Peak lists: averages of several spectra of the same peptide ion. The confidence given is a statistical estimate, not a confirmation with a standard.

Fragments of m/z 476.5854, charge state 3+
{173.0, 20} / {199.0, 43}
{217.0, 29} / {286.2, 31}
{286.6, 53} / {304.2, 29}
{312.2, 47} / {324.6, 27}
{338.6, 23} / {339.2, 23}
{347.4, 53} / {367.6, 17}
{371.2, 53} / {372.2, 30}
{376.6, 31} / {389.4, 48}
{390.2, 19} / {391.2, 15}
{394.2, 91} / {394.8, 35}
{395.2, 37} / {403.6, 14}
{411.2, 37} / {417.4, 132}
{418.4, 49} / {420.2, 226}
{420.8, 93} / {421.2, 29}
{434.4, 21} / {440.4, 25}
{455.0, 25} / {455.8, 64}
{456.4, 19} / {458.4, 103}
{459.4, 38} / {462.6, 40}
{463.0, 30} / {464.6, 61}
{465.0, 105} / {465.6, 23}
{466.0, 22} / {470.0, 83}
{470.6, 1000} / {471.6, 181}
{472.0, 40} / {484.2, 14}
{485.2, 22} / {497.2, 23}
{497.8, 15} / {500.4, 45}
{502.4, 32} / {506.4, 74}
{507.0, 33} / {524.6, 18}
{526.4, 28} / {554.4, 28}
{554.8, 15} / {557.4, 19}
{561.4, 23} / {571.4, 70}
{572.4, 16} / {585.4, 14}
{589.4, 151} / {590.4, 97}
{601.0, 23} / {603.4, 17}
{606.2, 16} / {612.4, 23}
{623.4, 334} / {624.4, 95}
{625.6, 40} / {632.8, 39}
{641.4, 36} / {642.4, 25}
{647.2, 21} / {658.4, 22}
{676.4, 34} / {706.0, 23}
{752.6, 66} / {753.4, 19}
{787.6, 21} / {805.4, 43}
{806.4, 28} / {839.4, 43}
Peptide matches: {"FGVITASEFESLK": "firm"}
Modifications: none
Calculated monoisotopic mass: 1426.7344 Da
Bond coverage: 6 of 12
Explained peaks: p-H2O+++ = 470.6 | y5 = 623.4 | y7++ = 420.2 | b6 = 589.4 | b4 = 417.4 | y4-H2O = 458.4 | y5 M+1 = 624.4 | b8-H2O++ = 394.2 | y6 = 752.6 | y3 = 347.4 | b4 M+1 = 418.4 | b7 = 676.4 | b3 = 304.2 | y6 M+1 = 753.4

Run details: Material from Danio rerio was analysed. Fragmentation = CID. MS2 resolution: low (0.5 m/z tolerance).